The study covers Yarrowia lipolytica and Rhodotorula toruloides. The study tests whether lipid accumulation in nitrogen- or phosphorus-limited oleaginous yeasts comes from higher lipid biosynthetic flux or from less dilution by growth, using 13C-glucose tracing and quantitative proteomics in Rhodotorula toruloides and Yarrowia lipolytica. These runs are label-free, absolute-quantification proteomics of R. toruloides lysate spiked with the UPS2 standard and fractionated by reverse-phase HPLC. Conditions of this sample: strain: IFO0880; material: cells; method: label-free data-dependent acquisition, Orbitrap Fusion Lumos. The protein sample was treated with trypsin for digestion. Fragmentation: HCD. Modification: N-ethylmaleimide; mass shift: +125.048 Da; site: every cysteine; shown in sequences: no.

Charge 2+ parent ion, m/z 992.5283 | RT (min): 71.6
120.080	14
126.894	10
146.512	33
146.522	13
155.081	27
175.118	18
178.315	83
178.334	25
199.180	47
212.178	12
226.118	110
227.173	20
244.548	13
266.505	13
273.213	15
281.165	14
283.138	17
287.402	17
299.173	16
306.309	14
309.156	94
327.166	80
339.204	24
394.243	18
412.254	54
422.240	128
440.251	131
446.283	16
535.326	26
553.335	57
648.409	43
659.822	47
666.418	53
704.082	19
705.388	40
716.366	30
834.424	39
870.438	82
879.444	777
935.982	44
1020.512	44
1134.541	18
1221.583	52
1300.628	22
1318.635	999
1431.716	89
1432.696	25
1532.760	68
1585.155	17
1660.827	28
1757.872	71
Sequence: ILPGATLPSNWESQTLTR (very strong, 99%)
Calculated monoisotopic mass: 1983.0425 Da | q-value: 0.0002 | Observed mass: 1983.042 Da
Labelled peaks: 155.081 -> internal PG, 175.118 -> y1, 199.180 -> a2, 226.118 -> internal PGA, 227.173 -> b2, 327.166 -> internal PGAT, 339.204 -> internal LPGA, 440.251 -> internal PGATL, 535.326 -> b6-H2O, 553.335 -> b6, 648.409 -> b7-H2O, 659.822 -> y11++, 666.418 -> b7, 705.388 -> y6, 716.366 -> y12++, 834.424 -> y7, 870.438 -> y16-H2O++, 879.444 -> y16++, 935.982 -> y17++, 1020.512 -> y8, 1134.541 -> y9, 1221.583 -> y10, 1300.628 -> y11-H2O, 1318.635 -> y11, 1431.716 -> y12, 1532.760 -> y13, 1660.827 -> y15, 1757.872 -> y16